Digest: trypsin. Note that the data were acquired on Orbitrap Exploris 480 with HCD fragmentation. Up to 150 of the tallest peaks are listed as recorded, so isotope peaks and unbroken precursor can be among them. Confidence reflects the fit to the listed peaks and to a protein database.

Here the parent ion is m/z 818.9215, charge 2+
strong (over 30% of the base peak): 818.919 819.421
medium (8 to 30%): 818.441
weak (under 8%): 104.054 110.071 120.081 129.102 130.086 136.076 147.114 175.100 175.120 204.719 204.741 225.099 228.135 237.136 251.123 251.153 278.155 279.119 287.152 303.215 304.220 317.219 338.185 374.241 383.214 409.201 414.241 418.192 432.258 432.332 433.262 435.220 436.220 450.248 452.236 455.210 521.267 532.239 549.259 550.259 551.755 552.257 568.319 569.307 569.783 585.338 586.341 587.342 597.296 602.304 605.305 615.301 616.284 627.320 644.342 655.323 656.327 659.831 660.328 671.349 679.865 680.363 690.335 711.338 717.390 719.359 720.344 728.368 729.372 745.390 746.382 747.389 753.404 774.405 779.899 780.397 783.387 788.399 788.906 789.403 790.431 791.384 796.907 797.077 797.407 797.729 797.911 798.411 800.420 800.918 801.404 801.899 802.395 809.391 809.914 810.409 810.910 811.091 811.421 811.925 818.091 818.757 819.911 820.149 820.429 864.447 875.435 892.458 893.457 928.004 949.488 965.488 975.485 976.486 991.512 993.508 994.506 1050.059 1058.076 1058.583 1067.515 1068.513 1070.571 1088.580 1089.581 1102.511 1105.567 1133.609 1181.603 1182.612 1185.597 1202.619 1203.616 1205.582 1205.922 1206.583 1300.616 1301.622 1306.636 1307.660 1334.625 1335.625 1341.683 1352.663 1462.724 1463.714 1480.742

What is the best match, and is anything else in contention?
  MFRNPVFTPDEKR (near certain)

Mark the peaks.
- precursor++, 818.919
- precursor++ isotope, 819.421
- precursor-NH3++, 810.409
- b10, 1205.582
- y1, 175.120
- y2, 303.215
- y3, 432.258
- b11, 1334.625
- b12, 1462.724
- y9, 1088.580
- precursor-H2O++, 809.914
- precursor-NH3++ isotope, 810.910
- y10, 1202.619
- b10 isotope, 1206.583
- b4, 549.259
- b3, 435.220
- b11 isotope, 1335.625
- b7, 892.458
- b6, 745.390
- y9 isotope, 1089.581
- y5, 644.342
- b8, 993.508
- y10 isotope, 1203.616
- a4, 521.267
- y5-NH3, 627.320
- y3 isotope, 433.262
- y2 isotope, 304.220
- a2, 251.123
- b4-NH3, 532.239
- b6-NH3, 728.368
- y11++, 679.865
- b7 isotope, 893.457
- b8 isotope, 994.506
- imm(M), 104.054
- a11, 1306.636
- y10-NH3, 1185.597
- y11-NH3++, 671.349
- b4 isotope, 550.259
- b8-NH3, 976.486
- b7-NH3, 875.435
- b2, 279.119
- b6-NH3 isotope, 729.372
- a6, 717.390
- b3-NH3, 418.192
- b3 isotope, 436.220
- y12++, 753.404
- y11++ isotope, 680.363
- y11-NH3, 1341.683
- imm(F), 120.081
- y9-H2O, 1070.571
- b8-H2O, 975.485

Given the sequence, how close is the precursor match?
Compared with the calculated m/z (818.9168), the error amounts to +5.7 ppm.

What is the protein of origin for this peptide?
ATP synthase subunit delta (atpH, Q72E01, Nitratidesulfovibrio vulgaris), residues 49 to 61.

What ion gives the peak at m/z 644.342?
m/z 644.342: y5, the last 5 residues (PDEKR), charge 1+.

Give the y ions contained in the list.
y1, y2, y3, y5, y9, y10, y11 and y12.